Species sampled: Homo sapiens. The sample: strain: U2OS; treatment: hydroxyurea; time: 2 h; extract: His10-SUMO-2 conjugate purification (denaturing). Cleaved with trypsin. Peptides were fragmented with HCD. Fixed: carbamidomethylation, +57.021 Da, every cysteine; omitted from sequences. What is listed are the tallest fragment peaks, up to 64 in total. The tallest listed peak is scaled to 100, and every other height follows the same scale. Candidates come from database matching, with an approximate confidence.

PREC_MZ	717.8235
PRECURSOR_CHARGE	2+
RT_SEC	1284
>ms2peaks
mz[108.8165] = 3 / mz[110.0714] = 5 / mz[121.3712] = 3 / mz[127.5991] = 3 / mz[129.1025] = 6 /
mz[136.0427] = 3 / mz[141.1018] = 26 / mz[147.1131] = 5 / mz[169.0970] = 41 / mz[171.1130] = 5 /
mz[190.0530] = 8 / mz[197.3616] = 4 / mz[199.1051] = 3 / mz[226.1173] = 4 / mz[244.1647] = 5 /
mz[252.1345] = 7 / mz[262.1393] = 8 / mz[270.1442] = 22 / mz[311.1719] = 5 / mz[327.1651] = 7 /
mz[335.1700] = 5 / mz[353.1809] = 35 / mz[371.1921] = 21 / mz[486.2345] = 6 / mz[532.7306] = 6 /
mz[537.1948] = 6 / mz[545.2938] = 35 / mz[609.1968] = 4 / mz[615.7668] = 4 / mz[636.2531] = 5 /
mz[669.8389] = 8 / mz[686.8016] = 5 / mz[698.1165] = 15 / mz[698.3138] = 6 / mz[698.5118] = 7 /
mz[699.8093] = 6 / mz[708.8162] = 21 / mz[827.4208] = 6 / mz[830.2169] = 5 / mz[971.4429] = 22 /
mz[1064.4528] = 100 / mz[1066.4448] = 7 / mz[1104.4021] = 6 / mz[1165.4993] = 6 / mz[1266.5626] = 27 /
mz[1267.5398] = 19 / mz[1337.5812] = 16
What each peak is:
mz,ion
129.1025,y1-H2O
141.1018,a2
147.1131,y1
169.0970,b2
171.1130,TP-CO internal
199.1051,TP internal
252.1345,b3-H2O
262.1393,y2
270.1442,b3
353.1809,b4-H2O
371.1921,b4
532.7306,y9^2
537.1948,y4
708.8162,p-H2O^2
1064.4528,y9
1165.4993,y10
1266.5626,y11
1337.5812,y12
Hits:
1) PATTPTTEVCDDK | 0.99
Monoisotopic mass: 1433.6344 Da | Protein's organism: Homo sapiens | Order taken from the database: P5-V9, C10-D11